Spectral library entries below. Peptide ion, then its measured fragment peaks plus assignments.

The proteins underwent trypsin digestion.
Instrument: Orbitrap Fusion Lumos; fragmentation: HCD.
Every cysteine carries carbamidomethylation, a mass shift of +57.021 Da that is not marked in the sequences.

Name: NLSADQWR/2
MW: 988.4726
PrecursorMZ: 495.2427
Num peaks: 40
110.071 55
120.081 66
129.102 84
130.086 41
147.113 73
155.118 68
175.119 73 y1
178.266 156
183.112 89 internal LS-H2O
185.165 326
187.144 44
197.128 44
199.180 30
200.139 654 a2
201.123 29 internal LS
211.108 39 b2-NH3
213.159 156
215.139 36
217.137 53
228.134 147 b2
235.108 47
245.131 32
261.156 48
315.166 32 b3
344.200 35
377.709 31
433.204 54
443.213 38
489.256 149 y3
534.251 154
604.282 72 y4
639.286 36
644.379 33
647.335 132
675.320 200 y5
762.351 999 y6
778.374 384
875.438 35 y7
885.419 148
891.453 36
Probability correct: 99%

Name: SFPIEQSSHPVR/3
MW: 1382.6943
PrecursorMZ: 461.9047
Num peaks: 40
129.102 244
130.086 160
143.117 375
147.112 184
157.133 103
173.055 118
175.071 324
175.118 191 y1
178.262 618
178.272 113
183.149 512
185.055 292
203.066 186
207.112 925 a2
211.144 121
234.144 272
302.084 238
319.111 966
340.708 114
345.177 142
347.105 138
362.203 143
371.239 358 y3
383.871 303 y10+++
418.178 173
433.240 348
470.234 221 y8++
526.777 175 y9++
531.153 448
544.271 141
549.164 476
562.282 258
575.303 213 y10++
677.309 218
682.363 187 y6
734.331 999
753.341 462
810.420 178 y7
833.397 108
939.463 431 y8
Probability correct: 99%

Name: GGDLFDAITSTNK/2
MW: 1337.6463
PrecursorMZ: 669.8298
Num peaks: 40
120.080 109 imm. F
129.102 71 y1-H2O
147.112 57 y1
158.092 43
178.262 118
201.123 89
230.077 510 b3
233.164 89
261.156 103 y2
315.166 337 a4
329.182 45
332.123 107
334.139 48 internal FDA
343.160 172 b4
362.203 116 y3
377.144 114
417.212 64
444.223 64
445.208 62
449.234 222 y4
462.234 143 a5
490.229 78 b5
550.282 451 y5
575.825 41
613.329 49
657.355 198
663.366 258 y6
676.292 64 b7
734.402 374 y7
807.409 46
849.429 936 y8
858.376 44
897.447 44
908.456 90
928.520 75
978.484 54 y9-H2O
996.496 999 y9
1029.533 110
1109.581 56 y10
1128.599 45
Probability correct: 99%

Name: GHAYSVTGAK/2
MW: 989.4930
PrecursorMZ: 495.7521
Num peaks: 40
101.071 105
110.071 175 imm. H
120.080 186
129.102 999 y1-H2O
147.112 179 y1
157.060 209
159.112 161
167.092 168 a2
174.087 447
178.061 160
178.261 239
184.071 171
195.087 582 b2
202.082 508
256.128 138
266.125 165 b3
267.108 185
275.171 150 y3
276.134 187
283.139 330
287.134 337
301.150 431
398.167 130
404.192 133
415.193 107
415.229 141
443.729 119
463.231 158
467.241 114 y9++
478.235 316
487.750 111
543.288 167
562.260 302
661.329 114
672.345 118
690.356 701
725.381 212 y7
789.424 330
796.418 524 y8
886.440 128
Probability correct: 99%